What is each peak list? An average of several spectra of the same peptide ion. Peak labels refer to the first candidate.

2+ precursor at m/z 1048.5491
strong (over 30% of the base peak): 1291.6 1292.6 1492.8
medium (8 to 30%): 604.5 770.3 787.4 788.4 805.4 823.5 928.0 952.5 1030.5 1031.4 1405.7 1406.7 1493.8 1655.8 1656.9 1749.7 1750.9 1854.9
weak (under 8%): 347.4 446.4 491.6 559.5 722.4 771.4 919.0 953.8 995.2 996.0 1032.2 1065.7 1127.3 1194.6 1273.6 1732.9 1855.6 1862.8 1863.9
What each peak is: y4 = 446.4, y5 +L = 559.5, y6 +Y = 722.4, y7 +T = 823.5, y8 +E = 952.5, y9 +L = 1065.7, y10 +E = 1194.6, y11 +P = 1291.6, y12 +N = 1405.7, y13 +S = 1492.8, y14 +Y = 1655.8, y16 +AQ = 1854.9, y16++ = 928.0, b9 = 1031.4, b11 +LE = 1273.6, b15 = 1749.7, b16 +L = 1862.8, y16-H2O++ = 919.0, b7-H2O = 787.4, b7-NH3 = 788.4, b15-NH3 = 1732.9, b7 or y7-H2O = 805.4, y11 13C = 1292.6, y12 13C = 1406.7, y13 13C = 1493.8, y14 13C = 1656.9, b16 13C = 1863.9
Proposed peptide: IQAQYSNPELETYLVLSK [99%]
PTMs: none | Chemical formula: C95H150N22O31 | Matched intensity: 84% | From protein: Protein cft1 (cft1, O74733) | Residues: 577-594 | Order taken from the database: I1-Q2, A3-Q4, S17-K18

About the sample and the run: Organism: Schizosaccharomyces pombe. For these spectra the fragmentation method was CID. Low-resolution MS/MS; allow 0.5 m/z on fragment masses.